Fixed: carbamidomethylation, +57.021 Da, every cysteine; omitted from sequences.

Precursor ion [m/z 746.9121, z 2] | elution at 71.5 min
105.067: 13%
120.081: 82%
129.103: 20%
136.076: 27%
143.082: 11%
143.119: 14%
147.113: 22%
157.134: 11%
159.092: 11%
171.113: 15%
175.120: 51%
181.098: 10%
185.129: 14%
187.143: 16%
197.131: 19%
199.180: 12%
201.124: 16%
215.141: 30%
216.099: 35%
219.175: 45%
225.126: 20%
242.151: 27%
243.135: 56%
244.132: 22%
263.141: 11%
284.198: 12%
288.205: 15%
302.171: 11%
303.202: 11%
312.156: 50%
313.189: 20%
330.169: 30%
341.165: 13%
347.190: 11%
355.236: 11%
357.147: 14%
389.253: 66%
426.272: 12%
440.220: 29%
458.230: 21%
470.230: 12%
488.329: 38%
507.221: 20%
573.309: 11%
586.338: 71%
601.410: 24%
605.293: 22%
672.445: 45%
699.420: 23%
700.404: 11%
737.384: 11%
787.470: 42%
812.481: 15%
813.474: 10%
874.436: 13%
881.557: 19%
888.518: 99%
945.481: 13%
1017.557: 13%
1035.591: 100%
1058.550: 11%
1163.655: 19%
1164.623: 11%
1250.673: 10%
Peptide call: (fo)-TLSQFTDALVTIR
Chance of being right: 90%
Next best: n/a
PTMs: formylation on the N-terminus | Molecular formula: C66H109N17O22 | Theoretical neutral mass: 1491.7933 Da | Precursor mass error: +10.9 ppm | Bonds covered: 11 of 12 | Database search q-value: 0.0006 | From protein: [Pyruvate dehydrogenase (acetyl-transferring)] kinase isozyme 2, mitochondrial (PDK2, Q15119) | Residues: 108-120 | Neutral mass: 1491.810 Da
Peak identities: y1 (175.120), y2 (288.205), y3 (389.253), y4 (488.329), y5 (601.410), y6 (672.445), y7 (787.470), y8 (888.518), y9 (1035.591), y10 (1163.655), y11 (1250.673), b2 (243.135), b3 (330.169), b4 (458.230), b5 (605.293), b2-H2O (225.126), b3-H2O (312.156), b4-H2O (440.220), a2 (215.141), a3 (302.171), int. AL-CO (157.134), int. AL (185.129), int. LS (201.124), int. SQ (216.099), int. ALV (284.198), imm. F (120.081)

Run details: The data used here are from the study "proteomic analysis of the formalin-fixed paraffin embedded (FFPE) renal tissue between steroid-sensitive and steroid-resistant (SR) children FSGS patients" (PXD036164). Organism: Homo sapiens. The sample: material: kidney biopsy, formalin-fixed paraffin-embedded; clinical group: focal segmental glomerulosclerosis (children). Proteins were digested with trypsin. These are HCD spectra acquired on Q Exactive HF.